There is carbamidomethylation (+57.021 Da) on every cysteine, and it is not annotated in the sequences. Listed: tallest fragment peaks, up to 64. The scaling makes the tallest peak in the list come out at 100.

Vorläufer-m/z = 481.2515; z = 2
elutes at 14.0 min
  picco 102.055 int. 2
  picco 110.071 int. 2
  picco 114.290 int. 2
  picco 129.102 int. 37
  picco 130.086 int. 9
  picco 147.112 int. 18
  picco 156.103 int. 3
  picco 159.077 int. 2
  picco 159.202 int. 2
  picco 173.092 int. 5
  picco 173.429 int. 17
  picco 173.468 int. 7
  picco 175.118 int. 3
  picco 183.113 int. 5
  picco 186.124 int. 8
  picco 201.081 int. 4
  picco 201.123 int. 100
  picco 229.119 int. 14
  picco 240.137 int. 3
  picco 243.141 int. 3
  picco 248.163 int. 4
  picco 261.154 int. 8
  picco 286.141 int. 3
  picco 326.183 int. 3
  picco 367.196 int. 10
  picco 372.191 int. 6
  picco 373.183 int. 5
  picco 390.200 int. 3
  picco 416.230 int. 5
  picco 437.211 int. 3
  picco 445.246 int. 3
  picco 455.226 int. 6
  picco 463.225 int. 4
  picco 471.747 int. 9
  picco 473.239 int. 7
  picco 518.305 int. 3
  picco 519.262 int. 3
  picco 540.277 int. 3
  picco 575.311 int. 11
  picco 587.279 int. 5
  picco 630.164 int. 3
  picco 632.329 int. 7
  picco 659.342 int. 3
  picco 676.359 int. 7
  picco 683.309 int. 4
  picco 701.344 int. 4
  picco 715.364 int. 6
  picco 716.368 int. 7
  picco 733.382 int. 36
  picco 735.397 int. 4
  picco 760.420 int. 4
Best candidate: DLGTGKENK
Chance of being right: 99%
Modified residues: none | Chemical formula: C39H68N12O16 | Precursor error: +0.9 ppm | Backbone bonds with an ion: 6 of 8 | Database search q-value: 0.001 | Source protein: Chaperone protein DnaK (dnaK, Q8RH05) | Position in protein: 461-469 | Organism: Fusobacterium nucleatum
Ion assignments:
102.06: imm(E)
129.10: y(1)-H2O+
130.09: y(1)-NH3+
147.11: y(1)+
159.08: int(GT)
186.12: int(GK)
201.12: a(2)+
229.12: b(2)+
261.15: y(2)+
286.14: b(3)+
367.20: y(7)++
372.19: y(3)-H2O+
390.20: y(3)+
575.31: y(5)+
659.34: y(6)-NH3+
676.36: y(6)+
701.34: b(7)+
715.36: y(7)-H2O+
716.37: y(7)-NH3+
733.38: y(7)+

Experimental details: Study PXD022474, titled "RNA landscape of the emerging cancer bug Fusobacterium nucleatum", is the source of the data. The sample was taken from Fusobacterium nucleatum subsp. nucleatum ATCC 23726. enzyme=trypsin. Which instrument and fragmentation? Orbitrap Fusion and HCD.